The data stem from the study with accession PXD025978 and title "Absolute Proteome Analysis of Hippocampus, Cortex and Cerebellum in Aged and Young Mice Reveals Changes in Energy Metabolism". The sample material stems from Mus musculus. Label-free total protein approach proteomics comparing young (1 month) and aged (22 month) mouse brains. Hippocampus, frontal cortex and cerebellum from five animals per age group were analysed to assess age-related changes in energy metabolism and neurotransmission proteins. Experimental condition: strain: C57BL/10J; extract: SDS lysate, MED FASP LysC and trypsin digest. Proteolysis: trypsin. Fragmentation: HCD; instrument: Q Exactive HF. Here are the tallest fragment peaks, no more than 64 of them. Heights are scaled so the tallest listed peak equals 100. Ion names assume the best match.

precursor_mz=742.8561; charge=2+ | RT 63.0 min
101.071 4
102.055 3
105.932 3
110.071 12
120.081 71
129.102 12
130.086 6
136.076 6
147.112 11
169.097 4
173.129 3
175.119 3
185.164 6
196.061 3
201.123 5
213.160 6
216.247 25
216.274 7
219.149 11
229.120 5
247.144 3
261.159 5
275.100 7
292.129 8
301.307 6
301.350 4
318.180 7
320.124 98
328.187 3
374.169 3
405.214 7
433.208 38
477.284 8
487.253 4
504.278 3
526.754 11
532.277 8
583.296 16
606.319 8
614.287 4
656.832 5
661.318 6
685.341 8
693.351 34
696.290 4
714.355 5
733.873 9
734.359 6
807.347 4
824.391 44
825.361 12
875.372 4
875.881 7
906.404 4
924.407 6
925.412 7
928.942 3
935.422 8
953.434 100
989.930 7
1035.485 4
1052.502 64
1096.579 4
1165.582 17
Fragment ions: 147.112 is y1 | 606.319 is y5 | 693.351 is y6 | 824.391 is y7 | 953.434 is y8 | 1052.502 is y9 | 526.754 is y9++ | 1165.582 is y10 | 583.296 is y10++ | 656.832 is y11++ | 685.341 is y12++ | 320.124 is b3 | 433.208 is b4 | 532.277 is b5 | 661.318 is b6 | 129.102 is y1-H2O | 130.086 is y1-NH3 | 935.422 is y8-H2O | 292.129 is a3 | 405.214 is a4 | 504.278 is a5 | 185.164 is internal LV-CO | 201.123 is internal VE-CO | 213.160 is internal LV | 229.120 is internal VE | 261.159 is internal FL | 318.180 is internal GFL | 102.055 is immonium E | 120.081 is immonium F
Peptide matches:
1) DGFLVEMSESSRK (confidence 0.99)
Monoisotopic mass: 1483.6977 Da; Mass error: -0.0 ppm; Bond coverage: 9 of 12; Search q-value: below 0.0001